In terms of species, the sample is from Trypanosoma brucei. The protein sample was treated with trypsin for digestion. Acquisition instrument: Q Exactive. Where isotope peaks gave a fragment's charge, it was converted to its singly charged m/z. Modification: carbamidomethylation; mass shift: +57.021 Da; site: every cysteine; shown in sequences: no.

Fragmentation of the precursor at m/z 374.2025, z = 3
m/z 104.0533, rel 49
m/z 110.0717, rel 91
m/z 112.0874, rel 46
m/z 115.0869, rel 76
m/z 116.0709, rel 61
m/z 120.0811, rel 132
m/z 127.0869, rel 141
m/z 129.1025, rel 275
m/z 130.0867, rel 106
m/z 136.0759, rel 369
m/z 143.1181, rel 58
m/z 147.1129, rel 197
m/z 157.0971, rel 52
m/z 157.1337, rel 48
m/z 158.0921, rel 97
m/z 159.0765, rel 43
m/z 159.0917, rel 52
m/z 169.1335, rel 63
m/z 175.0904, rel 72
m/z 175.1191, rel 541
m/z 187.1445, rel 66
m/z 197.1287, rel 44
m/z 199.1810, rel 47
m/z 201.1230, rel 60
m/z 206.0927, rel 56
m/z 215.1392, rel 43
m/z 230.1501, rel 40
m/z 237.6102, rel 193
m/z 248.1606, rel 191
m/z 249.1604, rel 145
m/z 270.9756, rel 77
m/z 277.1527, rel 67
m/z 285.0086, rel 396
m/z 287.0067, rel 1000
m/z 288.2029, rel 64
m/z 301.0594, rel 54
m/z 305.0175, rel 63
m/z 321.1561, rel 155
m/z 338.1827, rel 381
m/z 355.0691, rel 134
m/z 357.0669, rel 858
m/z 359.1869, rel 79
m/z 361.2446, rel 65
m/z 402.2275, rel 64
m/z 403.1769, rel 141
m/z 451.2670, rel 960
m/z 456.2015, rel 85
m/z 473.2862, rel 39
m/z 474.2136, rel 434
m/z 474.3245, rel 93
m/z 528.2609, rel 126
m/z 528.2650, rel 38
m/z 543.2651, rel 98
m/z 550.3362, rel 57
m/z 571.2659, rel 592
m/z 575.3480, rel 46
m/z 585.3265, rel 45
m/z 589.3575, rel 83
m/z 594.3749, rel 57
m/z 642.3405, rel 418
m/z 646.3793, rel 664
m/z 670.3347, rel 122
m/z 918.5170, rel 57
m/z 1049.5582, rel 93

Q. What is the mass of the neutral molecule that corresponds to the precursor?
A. 1119.586 Da, found by subtracting 1.00728 from the m/z and multiplying the difference by 3.

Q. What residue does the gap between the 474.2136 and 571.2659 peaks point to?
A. The distance between the peaks is 97.0523, which fits the residue mass of proline (P), 97.0528.

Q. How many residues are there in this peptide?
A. A total of 9 residues.

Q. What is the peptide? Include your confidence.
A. {"AMRDPVIYR": 0.99}

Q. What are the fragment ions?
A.
- 104.0533: immonium M
- 112.0874: immonium R-NH3
- 136.0759: immonium Y
- 158.0921: y1-NH3
- 175.0904: a2
- 175.1191: y1
- 237.6102: b4^2
- 321.1561: y2-NH3
- 338.1827: y2
- 359.1869: b3
- 403.1769: int MRD
- 451.2670: y3
- 456.2015: b4-H2O
- 474.2136: b4
- 550.3362: y4
- 571.2659: b5
- 642.3405: a6
- 670.3347: b6
- 918.5170: y7
- 1049.5582: y8

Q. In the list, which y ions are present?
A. y1, y2, y3, y4, y7 and y8.

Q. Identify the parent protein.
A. glutamate--tRNA ligase (Tb06.26G9.450, Q587C5), residues 206 to 214.

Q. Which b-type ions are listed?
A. b3, b4, b5 and b6.

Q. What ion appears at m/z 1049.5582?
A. For m/z 1049.5582, the assignment is y8: the last 8 residues (MRDPVIYR), charge 1+.